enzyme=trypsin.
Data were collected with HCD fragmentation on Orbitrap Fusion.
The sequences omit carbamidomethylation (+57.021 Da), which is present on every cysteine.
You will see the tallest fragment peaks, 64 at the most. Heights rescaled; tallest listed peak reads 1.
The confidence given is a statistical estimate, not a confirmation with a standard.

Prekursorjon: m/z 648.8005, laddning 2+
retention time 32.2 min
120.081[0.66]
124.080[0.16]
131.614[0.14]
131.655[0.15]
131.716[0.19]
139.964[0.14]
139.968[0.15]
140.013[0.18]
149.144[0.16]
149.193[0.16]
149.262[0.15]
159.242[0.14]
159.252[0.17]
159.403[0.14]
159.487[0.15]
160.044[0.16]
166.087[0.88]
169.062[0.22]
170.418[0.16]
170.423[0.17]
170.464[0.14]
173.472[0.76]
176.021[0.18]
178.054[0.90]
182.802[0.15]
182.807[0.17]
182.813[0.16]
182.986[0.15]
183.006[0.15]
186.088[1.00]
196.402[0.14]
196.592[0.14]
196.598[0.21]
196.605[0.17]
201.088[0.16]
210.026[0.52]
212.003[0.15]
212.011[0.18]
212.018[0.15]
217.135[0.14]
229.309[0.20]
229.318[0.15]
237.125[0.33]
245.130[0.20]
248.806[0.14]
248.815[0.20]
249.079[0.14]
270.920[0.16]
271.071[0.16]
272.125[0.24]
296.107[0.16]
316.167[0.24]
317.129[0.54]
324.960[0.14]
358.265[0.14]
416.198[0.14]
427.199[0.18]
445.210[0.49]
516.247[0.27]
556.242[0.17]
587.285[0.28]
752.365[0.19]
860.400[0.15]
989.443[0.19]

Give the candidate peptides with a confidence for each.
GQMVEPFAEAAF - secure

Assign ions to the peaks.
166.087 y1 +F, 237.125 y2 +A, 752.365 y7, 186.088 b2 +GQ, 317.129 b3 +M, 416.198 b4 +V, 860.400 b8, 989.443 b9 +E, 169.062 b2-NH3, 272.125 AEA internal, 316.167 PFA internal, 445.210 EPFA internal, 516.247 PFAEA internal, 587.285 PFAEAA internal, 120.081 Imm-F

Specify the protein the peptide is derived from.
peptidylprolyl isomerase (surA, Q1PW67, Kuenenia stuttgartiensis), residues 257 to 268.

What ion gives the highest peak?
The identity of the m/z 186.088 peak is b2: the first 2 residues (GQ), charge 1+.

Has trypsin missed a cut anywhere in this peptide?
No.

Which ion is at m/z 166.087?
m/z 166.087 is y1: the last residue (F), charge 1+.